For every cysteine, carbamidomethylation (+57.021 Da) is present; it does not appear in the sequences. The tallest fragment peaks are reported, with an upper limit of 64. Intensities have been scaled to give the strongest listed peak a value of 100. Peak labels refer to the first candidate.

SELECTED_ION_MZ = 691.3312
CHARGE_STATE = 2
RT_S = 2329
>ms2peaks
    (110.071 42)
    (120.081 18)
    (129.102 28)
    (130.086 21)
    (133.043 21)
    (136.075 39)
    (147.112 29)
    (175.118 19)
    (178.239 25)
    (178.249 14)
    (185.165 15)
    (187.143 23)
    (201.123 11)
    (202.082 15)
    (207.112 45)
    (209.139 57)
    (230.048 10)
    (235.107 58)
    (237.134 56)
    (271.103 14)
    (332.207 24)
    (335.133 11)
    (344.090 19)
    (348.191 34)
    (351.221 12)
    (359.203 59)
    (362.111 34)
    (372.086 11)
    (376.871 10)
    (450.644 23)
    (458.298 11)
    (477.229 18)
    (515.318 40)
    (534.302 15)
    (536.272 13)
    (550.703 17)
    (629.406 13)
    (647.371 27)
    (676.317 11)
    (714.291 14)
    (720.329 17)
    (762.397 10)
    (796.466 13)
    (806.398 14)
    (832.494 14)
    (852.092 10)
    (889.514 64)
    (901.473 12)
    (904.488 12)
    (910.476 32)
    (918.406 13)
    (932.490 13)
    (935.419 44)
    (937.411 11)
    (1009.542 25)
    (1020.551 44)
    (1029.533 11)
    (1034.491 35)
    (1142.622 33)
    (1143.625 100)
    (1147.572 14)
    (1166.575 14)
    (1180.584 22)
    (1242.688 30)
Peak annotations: 147.112 [y1 +K]; 458.298 [y4 +PTI]; 515.318 [y5 +G]; 832.494 [y8 +GFI]; 889.514 [y9 +G]; 1020.551 [y10 +M]; 1180.584 [y11 +C]; 202.082 [b2 +SN]; 362.111 [b3 +C]; 129.102 [y1-H2O]; 130.086 [y1-NH3]; 120.081 [imm. F]; 133.043 [imm. C(cam)]
Peptide candidates:
1) SNCMGGFIGPTIK - almost certain
Modifications: only the fixed ones; Chemical formula: C59H96N16O18S2; Precursor mass error: -3.7 ppm; Bonds covered: 7 of 12; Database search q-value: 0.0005; Species: Prevotella intermedia

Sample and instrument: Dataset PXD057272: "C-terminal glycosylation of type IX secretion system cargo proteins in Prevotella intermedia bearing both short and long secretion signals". The sample was taken from Prevotella intermedia ATCC 25611 = DSM 20706. Sample details: strain: ATCC 25611; medium: brain-heart infusion and tryptic soy broth with hemin, vitamin K and cysteine; time: 24 h growth. The peptides come from proteins digested with trypsin. For these measurements the instrument was Orbitrap Fusion Lumos and fragmentation was done by HCD.